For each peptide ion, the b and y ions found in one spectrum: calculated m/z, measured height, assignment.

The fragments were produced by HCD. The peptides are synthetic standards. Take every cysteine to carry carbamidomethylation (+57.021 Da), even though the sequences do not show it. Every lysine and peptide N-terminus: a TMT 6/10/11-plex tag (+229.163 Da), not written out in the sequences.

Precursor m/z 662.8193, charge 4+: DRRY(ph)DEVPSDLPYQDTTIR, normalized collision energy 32
(175.119,40) y1
(251.153,20) b2(2+)
(288.203,10) y2
(345.197,50) b1
(367.196,10) y6(2+)
(389.251,20) y3
(490.298,100) y4
(497.254,280) y8(2+)
(508.232,60) b5(2+)
(514.898,250) b10(3+)
(552.592,20) b11(3+)
(553.796,10) y9(2+)
(572.753,60) b6(2+)
(584.943,20) b12(3+)
(605.325,160) y5
(622.287,140) b7(2+)
(714.330,40) b9(2+)
(733.384,250) y6
(771.843,1000) b10(2+)
(828.385,410) b11(2+)
(896.447,170) y7
(958.443,20) b13(2+)
(993.500,200) y8

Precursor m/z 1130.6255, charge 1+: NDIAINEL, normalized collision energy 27
(344.213,110) b1
(375.187,10) y3
(459.240,660) b2
(572.324,630) b3
(643.361,970) b4
(756.445,1000) b5
(870.488,380) b6
(999.531,500) b7

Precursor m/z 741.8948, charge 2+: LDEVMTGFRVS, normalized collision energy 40
(106.050,10) y1
(205.118,80) y2
(343.254,390) b1
(361.219,80) y3
(458.281,1000) b2
(508.288,60) y4
(565.309,150) y5
(587.324,840) b3
(639.839,580) b9(2+)
(666.357,130) y6
(686.392,940) b4
(689.374,60) b10(2+)
(797.397,150) y7
(817.433,500) b5
(896.466,280) y8
(918.480,170) b6
(975.502,340) b7
(1025.508,510) y9
(1122.570,140) b8
(1140.535,280) y10

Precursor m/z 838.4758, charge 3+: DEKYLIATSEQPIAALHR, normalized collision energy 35
(175.119,755) y1
(312.178,82) y2
(345.197,449) b1
(416.252,102) b3(2+)
(474.240,122) b2
(496.299,82) y4
(497.784,408) b4(2+)
(554.326,1000) b5(2+)
(567.336,204) y5
(610.868,653) b6(2+)
(646.387,571) b7(2+)
(696.911,286) b8(2+)
(740.427,143) b9(2+)
(777.473,673) y7
(804.948,245) b10(2+)
(868.977,469) b11(2+)
(905.532,245) y8
(994.561,82) b4
(1034.574,143) y9
(1107.645,122) b5
(1121.606,204) y10
(1170.154,143) b17(2+)
(1222.654,245) y11
(1293.691,347) y12
(1406.775,163) y13

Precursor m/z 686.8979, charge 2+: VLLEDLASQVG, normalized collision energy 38
(175.108,30) y2
(329.239,90) b1
(442.323,150) b2
(555.407,180) b3
(684.449,120) b4
(799.476,1000) b5
(912.560,250) b6
(983.597,140) b7
(1070.630,50) b8
(1198.688,20) b9

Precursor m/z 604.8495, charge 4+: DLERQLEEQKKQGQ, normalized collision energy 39
(147.076,250) y1
(204.098,30) y2
(332.156,30) y3
(345.197,1000) b1
(372.216,430) b4(2+)
(436.245,90) b5(2+)
(458.281,370) b2
(492.787,30) b6(2+)
(523.840,110) y5(2+)
(557.309,120) b7(2+)
(576.661,60) b10(3+)
(587.324,360) b3
(587.869,130) y6(2+)
(610.691,100) y11(3+)
(621.830,80) b8(2+)
(652.390,220) y7(2+)
(653.706,30) y12(3+)
(685.859,50) b9(2+)
(689.414,160) y4
(691.400,250) y13(3+)
(716.912,250) y8(2+)
(738.433,40) b12(3+)
(743.425,130) b4
(773.454,190) y9(2+)
(837.483,90) y10(2+)
(864.488,40) b10(2+)
(1113.610,50) b7

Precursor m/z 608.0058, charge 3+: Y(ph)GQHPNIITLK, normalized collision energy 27
(376.276,270) y1
(398.173,230) b4(2+)
(446.699,50) b5(2+)
(489.360,250) y2
(503.721,550) b6(2+)
(514.339,1000) y7(2+)
(560.263,950) b7(2+)
(582.869,50) y8(2+)
(590.407,880) y3
(616.805,670) b8(2+)
(667.329,40) b9(2+)
(703.492,560) y4
(723.871,20) b10(2+)
(795.339,700) b4
(816.576,140) y5
(930.619,40) y6
(1027.671,60) y7

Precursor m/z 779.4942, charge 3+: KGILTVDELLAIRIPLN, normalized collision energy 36
(133.061,80) y1
(322.728,60) b2(2+)
(343.198,180) y3
(379.270,300) b3(2+)
(435.812,310) b4(2+)
(486.336,590) b5(2+)
(535.871,160) b6(2+)
(593.384,870) b7(2+)
(612.383,120) y5
(657.905,1000) b8(2+)
(714.447,510) b9(2+)
(725.467,120) y6
(770.989,210) b10(2+)
(796.504,340) y7
(806.508,190) b11(2+)
(909.588,250) y8
(941.101,150) b13(2+)
(997.643,140) b14(2+)
(1022.672,80) y9
(1151.715,130) y10
(1266.742,100) y11